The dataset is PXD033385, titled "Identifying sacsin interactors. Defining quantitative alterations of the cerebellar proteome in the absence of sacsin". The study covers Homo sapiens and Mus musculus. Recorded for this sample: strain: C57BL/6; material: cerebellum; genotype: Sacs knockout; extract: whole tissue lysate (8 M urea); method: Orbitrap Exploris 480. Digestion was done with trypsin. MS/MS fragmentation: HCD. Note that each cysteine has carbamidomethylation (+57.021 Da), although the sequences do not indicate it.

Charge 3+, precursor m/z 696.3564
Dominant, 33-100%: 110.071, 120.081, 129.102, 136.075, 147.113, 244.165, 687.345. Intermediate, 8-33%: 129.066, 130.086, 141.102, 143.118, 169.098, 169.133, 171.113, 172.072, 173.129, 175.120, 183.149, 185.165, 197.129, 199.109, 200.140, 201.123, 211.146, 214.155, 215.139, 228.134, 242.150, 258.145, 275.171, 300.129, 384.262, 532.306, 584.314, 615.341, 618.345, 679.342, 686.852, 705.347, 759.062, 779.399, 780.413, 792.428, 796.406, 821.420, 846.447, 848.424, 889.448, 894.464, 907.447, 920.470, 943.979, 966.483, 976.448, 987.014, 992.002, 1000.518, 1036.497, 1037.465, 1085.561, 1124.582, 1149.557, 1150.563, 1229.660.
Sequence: NGQVELHEFLQLM[Oxidation]SAVQK
Probability: 0.99
Modifications: oxidation on M13
Elemental formula: C91H147N25O29S
Explained intensity: 41%
Bonds covered: 9 of 17
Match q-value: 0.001
Source protein: Glycerol-3-phosphate dehydrogenase, mitochondrial (Gpd2, Q64521)
Organism: Mus musculus
Precursor neutral mass: 2086.047 Da
Residues the ladder does not order: V4-E5, L6-Q11, S14-V16
Fragment ions: 147.113 y1; 275.171 y2; 532.306 y5; 679.342 y6; 792.428 y7; 780.413 y13^2; 894.464 y15^2; 987.014 y17^2; 172.072 b2; 300.129 b3; 129.102 y1-H2O; 130.086 y1-NH3; 258.145 y2-NH3; 615.341 y6-CH4SO; 1037.465 b9-NH3; 1149.557 b10-H2O; 1150.563 b10-NH3; 110.071 immonium H; 120.081 immonium F